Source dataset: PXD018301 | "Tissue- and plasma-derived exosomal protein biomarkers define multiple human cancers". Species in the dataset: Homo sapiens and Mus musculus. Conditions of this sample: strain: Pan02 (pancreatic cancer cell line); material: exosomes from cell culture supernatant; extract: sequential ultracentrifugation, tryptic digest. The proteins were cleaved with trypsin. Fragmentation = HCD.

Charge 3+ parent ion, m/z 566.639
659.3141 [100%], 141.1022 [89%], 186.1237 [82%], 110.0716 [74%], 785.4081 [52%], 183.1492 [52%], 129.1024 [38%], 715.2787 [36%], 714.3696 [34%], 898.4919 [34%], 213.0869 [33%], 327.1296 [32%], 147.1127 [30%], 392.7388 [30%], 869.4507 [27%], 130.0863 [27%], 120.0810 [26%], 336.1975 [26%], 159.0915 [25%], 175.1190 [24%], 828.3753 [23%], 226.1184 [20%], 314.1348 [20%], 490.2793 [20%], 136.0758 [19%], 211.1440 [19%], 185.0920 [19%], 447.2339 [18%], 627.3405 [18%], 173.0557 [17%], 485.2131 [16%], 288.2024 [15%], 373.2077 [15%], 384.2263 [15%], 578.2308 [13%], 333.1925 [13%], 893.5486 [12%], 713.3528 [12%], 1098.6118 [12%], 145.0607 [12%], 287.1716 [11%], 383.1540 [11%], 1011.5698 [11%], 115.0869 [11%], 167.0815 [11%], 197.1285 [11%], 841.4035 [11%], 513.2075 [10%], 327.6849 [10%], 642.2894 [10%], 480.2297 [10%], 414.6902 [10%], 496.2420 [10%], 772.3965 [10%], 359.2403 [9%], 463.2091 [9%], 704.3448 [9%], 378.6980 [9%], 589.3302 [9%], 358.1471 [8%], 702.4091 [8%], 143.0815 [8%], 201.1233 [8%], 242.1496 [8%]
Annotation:
* 175.1190 = y1 +R
* 359.2403 = y3 +LA
* 490.2793 = y4 +M
* 627.3405 = y5 +H
* 714.3696 = y6 +S
* 785.4081 = y7 +A
* 898.4919 = y8 +L
* 1011.5698 = y9 +L
* 1098.6118 = y10 +S
* 186.1237 = b1 +[+57.0215]-K
* 287.1716 = b2 +T
* 384.2263 = b3 +P
* 314.1348 = internal TPD
* 110.0716 = imm H
Proposed sequence: [+57.0215]-KTPDTSLLASHMLAR [possible]; K[+57.0215]TPDTSLLASHMLAR [unlikely]
Localization is not certain.
Protein match: Prostaglandin F2 receptor negative regulator (Ptgfrn, Q9WV91)
Location: 319-333